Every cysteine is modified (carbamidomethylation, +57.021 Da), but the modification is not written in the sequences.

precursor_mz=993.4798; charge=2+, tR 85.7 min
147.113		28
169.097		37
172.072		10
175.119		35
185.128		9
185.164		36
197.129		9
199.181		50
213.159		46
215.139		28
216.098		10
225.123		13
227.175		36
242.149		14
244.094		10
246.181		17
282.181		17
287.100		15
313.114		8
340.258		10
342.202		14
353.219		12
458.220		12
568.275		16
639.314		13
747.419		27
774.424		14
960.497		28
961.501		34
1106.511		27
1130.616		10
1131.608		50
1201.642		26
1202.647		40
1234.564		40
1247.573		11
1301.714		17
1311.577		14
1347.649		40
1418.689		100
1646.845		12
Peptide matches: {"NGDPAIALQDEDSVIAAMR": 0.90}
PTMs: none
Chemical formula: C82H136N24O31S
Calculated monoisotopic mass: 1984.9524 Da
Cleavages seen: 8 of 18
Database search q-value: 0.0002
Measured neutral mass: 1984.945 Da
Residues whose order the peaks leave open: N1-G2, P4-I6, D10-D12, S13-M18
Labelled peaks:
147.113		28 "unassigned"
169.097		37 "unassigned"
172.072		10 "b2"
175.119		35 "y1"
185.128		9 "unassigned"
185.164		36 "unassigned"
197.129		9 "unassigned"
199.181		50 "unassigned"
213.159		46 "unassigned"
215.139		28 "unassigned"
216.098		10 "unassigned"
225.123		13 "unassigned"
227.175		36 "unassigned"
242.149		14 "unassigned"
244.094		10 "unassigned"
246.181		17 "unassigned"
282.181		17 "PAI internal"
287.100		15 "b3"
313.114		8 "unassigned"
340.258		10 "unassigned"
342.202		14 "unassigned"
353.219		12 "PAIA internal"
458.220		12 "unassigned"
568.275		16 "b6"
639.314		13 "b7"
747.419		27 "y7"
774.424		14 "unassigned"
960.497		28 "unassigned"
961.501		34 "unassigned"
1106.511		27 "y10"
1130.616		10 "unassigned"
1131.608		50 "unassigned"
1201.642		26 "unassigned"
1202.647		40 "unassigned"
1234.564		40 "y11"
1247.573		11 "unassigned"
1301.714		17 "unassigned"
1311.577		14 "unassigned"
1347.649		40 "y12"
1418.689		100 "y13"
1646.845		12 "unassigned"

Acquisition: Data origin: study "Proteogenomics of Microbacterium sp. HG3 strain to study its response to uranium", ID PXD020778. The sample derives from Microbacterium sp. The sample: strain: HG3. Digestion: trypsin. Instrument of acquisition: Q Exactive HF.